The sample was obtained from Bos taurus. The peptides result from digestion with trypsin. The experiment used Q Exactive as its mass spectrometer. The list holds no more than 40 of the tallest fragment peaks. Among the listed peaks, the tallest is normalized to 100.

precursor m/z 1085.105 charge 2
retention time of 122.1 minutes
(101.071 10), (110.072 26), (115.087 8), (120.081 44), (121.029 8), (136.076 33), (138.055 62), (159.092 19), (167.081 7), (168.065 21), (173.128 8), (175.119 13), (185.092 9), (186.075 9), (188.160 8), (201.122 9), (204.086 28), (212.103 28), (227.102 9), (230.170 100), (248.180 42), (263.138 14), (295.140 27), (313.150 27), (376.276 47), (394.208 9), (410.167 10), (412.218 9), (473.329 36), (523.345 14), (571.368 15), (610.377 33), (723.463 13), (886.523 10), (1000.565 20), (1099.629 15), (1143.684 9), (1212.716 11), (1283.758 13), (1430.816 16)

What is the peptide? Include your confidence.
  VLDPNTVFALVNYISFK(+229.16) (confidence 0.99)

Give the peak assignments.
{"cleaved tag": 230.170, "y1": 376.276, "immonium F": 120.081, "immonium Y": 136.076, "y3": 610.377, "int. PNT-H2O": 295.140, "int. PNT": 313.150, "y6": 1000.565, "y10": 1430.816, "y7": 1099.629, "y2": 523.345, "y9": 1283.758, "y4": 723.463, "y8": 1212.716, "y5": 886.523, "int. PNTV": 412.218}

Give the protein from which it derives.
Alpha-1-antiproteinase (SERPINA1, P34955), residues 197 to 213.

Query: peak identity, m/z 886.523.
m/z 886.523 represents y5, namely the last 5 residues (YISFK), charge 1+.

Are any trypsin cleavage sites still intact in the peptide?
Missed sites: 0.